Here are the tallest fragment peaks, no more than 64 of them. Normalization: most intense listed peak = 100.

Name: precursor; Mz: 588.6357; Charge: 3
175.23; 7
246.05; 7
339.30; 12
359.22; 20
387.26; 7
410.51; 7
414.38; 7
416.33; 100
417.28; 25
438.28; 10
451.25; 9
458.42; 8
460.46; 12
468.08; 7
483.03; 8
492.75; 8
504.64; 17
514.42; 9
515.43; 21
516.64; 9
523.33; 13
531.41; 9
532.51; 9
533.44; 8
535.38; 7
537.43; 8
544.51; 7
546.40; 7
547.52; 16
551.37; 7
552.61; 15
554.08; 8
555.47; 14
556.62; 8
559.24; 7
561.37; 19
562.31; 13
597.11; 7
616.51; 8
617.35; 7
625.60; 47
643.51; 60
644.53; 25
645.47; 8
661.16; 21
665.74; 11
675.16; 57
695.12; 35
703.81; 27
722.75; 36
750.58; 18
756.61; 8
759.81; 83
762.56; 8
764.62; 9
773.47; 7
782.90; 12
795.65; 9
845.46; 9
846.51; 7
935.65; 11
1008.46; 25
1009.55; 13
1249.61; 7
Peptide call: AEGEAESK[Carbamyl]YLAGVGIAR 0.90
Modifications: carbamylation on K8
Intensity explained: 62%
Measured neutral mass: 1762.885 Da
Annotation: {"y1": 175.23, "y4": 416.33, "y5": 515.43, "y7": 643.51, "y8": 756.61, "y9++": 460.46, "y15++": 782.90, "b4": 387.26, "b8": 845.46, "b9": 1008.46, "b9++": 504.64, "b10++": 561.37, "b11++": 597.11, "b12": 1249.61, "b12++": 625.60, "b13++": 675.16, "b14++": 703.81, "b15++": 759.81, "b16++": 795.65, "y6-NH3": 555.47, "y15-H2O++": 773.47, "b8-H2O++": 414.38, "b12-H2O++": 616.51, "y3 or a4": 359.22, "y4 isotope": 417.28, "y7 isotope": 644.53, "b9 isotope": 1009.55}

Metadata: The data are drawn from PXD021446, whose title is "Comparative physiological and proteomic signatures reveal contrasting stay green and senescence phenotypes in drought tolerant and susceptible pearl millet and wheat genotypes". The study's record names Triticum aestivum and [Pennisetum] glaucum subsp. monodii. Sample details: extract: total protein, SDS-PAGE pre-fractionated, in-gel tryptic digest. For digestion, trypsin was used. The peptide ions were fragmented by CID; the mass spectrometer was LTQ Orbitrap Elite. Fragment masses are of low resolution, good to about 0.5 m/z.